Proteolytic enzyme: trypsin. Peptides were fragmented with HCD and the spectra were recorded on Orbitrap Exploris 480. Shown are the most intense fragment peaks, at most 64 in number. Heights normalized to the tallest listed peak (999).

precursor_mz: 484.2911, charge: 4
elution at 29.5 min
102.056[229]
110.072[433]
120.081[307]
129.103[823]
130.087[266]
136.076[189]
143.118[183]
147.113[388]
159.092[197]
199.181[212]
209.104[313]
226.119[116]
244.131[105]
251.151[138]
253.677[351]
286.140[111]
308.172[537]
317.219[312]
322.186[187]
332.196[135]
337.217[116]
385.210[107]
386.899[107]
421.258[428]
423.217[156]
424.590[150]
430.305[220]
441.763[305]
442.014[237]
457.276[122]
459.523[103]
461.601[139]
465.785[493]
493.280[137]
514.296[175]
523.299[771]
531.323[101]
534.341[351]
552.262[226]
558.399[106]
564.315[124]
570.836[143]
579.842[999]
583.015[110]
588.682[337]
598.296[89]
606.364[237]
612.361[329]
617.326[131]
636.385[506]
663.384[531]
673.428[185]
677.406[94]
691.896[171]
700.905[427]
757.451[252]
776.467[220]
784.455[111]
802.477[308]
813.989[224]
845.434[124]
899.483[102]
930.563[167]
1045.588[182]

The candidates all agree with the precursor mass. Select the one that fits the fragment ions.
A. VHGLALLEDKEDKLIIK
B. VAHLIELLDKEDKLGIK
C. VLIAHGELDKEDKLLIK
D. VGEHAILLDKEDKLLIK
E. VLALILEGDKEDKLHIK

B fits best. The b and y ions that match come to 2 for A, 26 for B, 4 for C, 3 for D and 3 for E.

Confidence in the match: 99%
Assignments: y10^2 = 579.842 | y1-H2O = 129.103 | y9^2 = 523.299 | b3 = 308.172 | b6 = 663.384 | y11^2 = 636.385 | y8^2 = 465.785 | Imm-H = 110.072 | b4 = 421.258 | y12^2 = 700.905 | y1 = 147.113 | b5 = 534.341 | y15^3 = 588.682 | y16^3 = 612.361 | int. AH = 209.104 | y3 = 317.219 | y7 = 802.477 | y15^4 = 441.763 | y1-NH3 = 130.087 | y13^2 = 757.451 | y15^4+i = 442.014 | Imm-E = 102.056 | y14^2 = 813.989 | y4 = 430.305 | b7 = 776.467 | int. AHL = 322.186 | y6 = 673.428 | a2 = 143.118 | y9 = 1045.588 | y9-H2O^2 = 514.296 | y12-H2O^2 = 691.896 | y8 = 930.563 | y11^3 = 424.590 | y10-H2O^2 = 570.836 | int. HL = 251.151 | int. HLIE = 493.280 | b6^2 = 332.196 | y8-NH3^2 = 457.276 | y6^2 = 337.217 | y7-H2O = 784.455 | y10^3 = 386.899 | y5 = 558.399 | int. DK = 244.131 | y16^4 = 459.523